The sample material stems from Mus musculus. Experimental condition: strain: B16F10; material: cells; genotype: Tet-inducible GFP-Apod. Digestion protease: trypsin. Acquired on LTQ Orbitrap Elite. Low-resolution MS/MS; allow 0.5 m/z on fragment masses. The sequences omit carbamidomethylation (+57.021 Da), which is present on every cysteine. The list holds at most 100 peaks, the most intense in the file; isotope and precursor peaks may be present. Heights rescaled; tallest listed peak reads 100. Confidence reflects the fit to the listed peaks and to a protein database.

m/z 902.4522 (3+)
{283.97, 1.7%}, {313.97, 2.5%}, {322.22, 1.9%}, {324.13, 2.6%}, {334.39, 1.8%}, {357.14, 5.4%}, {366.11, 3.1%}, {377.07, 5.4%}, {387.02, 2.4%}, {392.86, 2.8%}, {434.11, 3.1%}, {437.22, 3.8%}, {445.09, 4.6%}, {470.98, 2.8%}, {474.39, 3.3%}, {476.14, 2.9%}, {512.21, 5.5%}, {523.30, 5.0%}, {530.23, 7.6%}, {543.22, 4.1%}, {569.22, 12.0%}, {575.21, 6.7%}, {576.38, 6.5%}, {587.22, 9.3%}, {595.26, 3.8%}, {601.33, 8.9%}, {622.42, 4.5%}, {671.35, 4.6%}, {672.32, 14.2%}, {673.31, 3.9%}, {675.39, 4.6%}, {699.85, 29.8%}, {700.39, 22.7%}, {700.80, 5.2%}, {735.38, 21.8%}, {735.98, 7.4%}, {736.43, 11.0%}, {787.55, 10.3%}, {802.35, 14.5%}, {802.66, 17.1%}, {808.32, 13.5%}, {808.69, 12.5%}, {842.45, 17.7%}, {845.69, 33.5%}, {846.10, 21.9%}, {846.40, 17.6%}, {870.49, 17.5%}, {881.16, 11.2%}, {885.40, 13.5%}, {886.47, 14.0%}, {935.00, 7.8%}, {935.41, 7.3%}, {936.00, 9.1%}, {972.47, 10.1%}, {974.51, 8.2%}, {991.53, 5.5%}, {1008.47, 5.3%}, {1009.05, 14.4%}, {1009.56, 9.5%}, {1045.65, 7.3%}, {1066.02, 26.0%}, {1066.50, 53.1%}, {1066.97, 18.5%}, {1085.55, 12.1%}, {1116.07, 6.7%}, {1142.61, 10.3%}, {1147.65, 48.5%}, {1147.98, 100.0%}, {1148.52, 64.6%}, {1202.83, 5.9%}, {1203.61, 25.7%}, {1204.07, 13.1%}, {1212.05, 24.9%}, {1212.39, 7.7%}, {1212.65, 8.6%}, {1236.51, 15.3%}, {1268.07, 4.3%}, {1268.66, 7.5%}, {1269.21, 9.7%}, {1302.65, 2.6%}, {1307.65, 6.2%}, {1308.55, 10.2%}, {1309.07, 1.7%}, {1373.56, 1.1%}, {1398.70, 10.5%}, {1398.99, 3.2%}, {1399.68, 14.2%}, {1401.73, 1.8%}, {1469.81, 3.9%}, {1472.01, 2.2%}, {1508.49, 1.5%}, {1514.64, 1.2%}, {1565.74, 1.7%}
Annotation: 357.14: y3 | 671.35: y5 | 972.47: y7 | 1085.55: y8 | 1398.70: y11 | 699.85: y11 2+ | 1469.81: y12 | 735.38: y12 2+ | 935.00: y15 2+ | 1008.47: y16 2+ | 1066.50: y17 2+ | 1147.98: y18 2+ | 1212.05: y19 2+ | 808.32: y19 3+ | 1268.07: y20 2+ | 845.69: y20 3+ | 575.21: b5 | 1236.51: b10 | 1307.65: b11 | 672.32: b6-H2O
Top candidate: GILQYDM(+15.99)WNVAPTDLWDWKPLK - 99%
Mass error: -0.4 ppm | Intensity explained: 36% | Backbone bonds with an ion: 12 of 21 | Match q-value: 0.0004 | From protein: Ribonucleoside-diphosphate reductase large subunit (Rrm1, P07742) | Organism: Mus musculus | Neutral mass: 2704.335 Da | Residues whose order the peaks leave open: G1-I2, W8-V10, P12-D14, W16-D17, W18-K19, P20-K22